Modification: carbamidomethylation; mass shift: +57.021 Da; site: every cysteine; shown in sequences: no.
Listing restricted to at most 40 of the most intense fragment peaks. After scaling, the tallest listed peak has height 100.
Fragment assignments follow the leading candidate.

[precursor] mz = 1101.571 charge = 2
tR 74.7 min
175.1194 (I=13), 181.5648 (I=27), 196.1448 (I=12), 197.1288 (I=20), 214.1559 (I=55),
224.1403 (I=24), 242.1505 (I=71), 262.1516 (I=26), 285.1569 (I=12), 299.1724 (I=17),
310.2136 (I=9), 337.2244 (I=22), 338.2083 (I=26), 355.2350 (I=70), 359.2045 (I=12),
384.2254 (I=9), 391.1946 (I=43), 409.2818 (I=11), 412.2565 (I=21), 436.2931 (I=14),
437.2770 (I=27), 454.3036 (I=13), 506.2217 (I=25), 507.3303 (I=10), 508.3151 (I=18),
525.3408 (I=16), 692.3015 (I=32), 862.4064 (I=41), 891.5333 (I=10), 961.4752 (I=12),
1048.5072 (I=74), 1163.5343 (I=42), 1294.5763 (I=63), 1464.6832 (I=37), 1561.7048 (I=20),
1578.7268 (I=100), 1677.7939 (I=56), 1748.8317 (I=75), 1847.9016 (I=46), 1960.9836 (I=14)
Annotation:
175.12: y1+ +R
262.15: y2+ +S
391.19: y3+ +E
506.22: y4+ +D
692.30: y5+ +W
862.41: y6+ +K[+42.0106]
961.48: y7+ +V
1048.51: y8+ +S
1163.53: y9+ +D
1294.58: y10+ +M
1464.68: y11+ +K[+42.0106]
1578.73: y12+ +N
1677.79: y13+ +V
1748.83: y14+ +A
1847.90: y15+ +V
1960.98: y16+ +I
242.15: b2+ +QL
355.24: b3+ +I
454.30: b4+ +V
525.34: b5+ +A
1561.70: y12-NH3+
224.14: b2-H2O+
337.22: b3-H2O+
338.21: b3-NH3+
436.29: b4-H2O+
437.28: b4-NH3+
507.33: b5-H2O+
508.32: b5-NH3+
891.53: b8-NH3+
214.16: a2+
285.16: int NK[+42.0106]
384.23: int VNK[+42.0106]
Suggested sequence: QLIVAVNK[+42.0106]MDSVK[+42.0106]WDESR, 90%
Modified residues: acetylation on K8 and acetylation on K13; Molecular formula: C96H156N26O31S; Calculated monoisotopic mass: 2201.1151 Da; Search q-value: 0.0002; Protein's organism: Saccharomyces cerevisiae; Order taken from the database: Q1-L2

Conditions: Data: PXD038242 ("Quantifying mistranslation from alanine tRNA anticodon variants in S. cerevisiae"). The sample comes from Saccharomyces cerevisiae. Proteins were cut into peptides with trypsin. Recorded with HCD fragmentation (instrument: Orbitrap Eclipse).